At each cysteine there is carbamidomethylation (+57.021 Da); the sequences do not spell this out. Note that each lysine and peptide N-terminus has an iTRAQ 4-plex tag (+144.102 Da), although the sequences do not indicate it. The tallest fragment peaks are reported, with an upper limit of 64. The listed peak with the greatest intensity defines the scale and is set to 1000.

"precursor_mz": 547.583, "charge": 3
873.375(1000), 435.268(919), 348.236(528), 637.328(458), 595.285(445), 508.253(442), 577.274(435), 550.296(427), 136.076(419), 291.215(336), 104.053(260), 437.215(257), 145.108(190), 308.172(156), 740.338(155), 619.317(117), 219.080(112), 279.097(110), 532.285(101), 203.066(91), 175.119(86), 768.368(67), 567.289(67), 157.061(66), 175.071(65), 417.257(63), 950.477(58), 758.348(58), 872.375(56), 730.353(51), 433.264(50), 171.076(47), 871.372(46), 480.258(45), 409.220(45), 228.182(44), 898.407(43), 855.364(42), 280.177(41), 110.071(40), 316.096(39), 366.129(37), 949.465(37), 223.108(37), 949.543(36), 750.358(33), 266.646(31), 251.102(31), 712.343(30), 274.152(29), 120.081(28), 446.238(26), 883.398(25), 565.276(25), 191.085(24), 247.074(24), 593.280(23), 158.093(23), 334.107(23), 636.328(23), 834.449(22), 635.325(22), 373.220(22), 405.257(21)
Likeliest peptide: YEASYDMSDSGK
Certainty: 0.99
Mods: only the fixed ones
Intensity explained: 90%
Backbone bonds with an ion: 11 of 11
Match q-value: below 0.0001
Species: Mus musculus
Measured neutral mass: 1639.727 Da
Residues whose order the peaks leave open: none
What each peak is: {"Imm-M": 104.053, "Imm-Y": 136.076, "cleaved tag": 145.108, "internal SD-CO": 175.071, "internal MS-CO": 191.085, "internal SD": 203.066, "internal MS": 219.080, "internal SY-CO": 223.108, "internal DM": 247.074, "internal SY": 251.102, "y4-H2O++": 266.646, "internal YD": 279.097, "a1": 280.177, "y1": 291.215, "b1": 308.172, "internal DMS-H2O": 316.096, "internal DMS": 334.107, "y2": 348.236, "internal SYD": 366.129, "a2": 409.220, "y3-H2O": 417.257, "y3": 435.268, "b2": 437.215, "a3": 480.258, "b3": 508.253, "y4-H2O": 532.285, "y4": 550.296, "a4": 567.289, "b4-H2O": 577.274, "b4": 595.285, "y5-H2O": 619.317, "y5": 637.328, "a5": 730.353, "b5-H2O": 740.338, "y6-H2O": 750.358, "b5": 758.348, "y6": 768.368, "b6-H2O": 855.364, "b6": 873.375, "y7": 883.398}

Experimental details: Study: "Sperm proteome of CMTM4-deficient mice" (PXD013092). The sample was taken from Mus musculus. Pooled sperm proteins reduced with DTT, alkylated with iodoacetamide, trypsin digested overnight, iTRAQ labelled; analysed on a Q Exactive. Conditions of this sample: material: sperm; itraq mix: Cmtm4 knockout and wild type. The proteins had been digested by trypsin. The instrument was Q Exactive.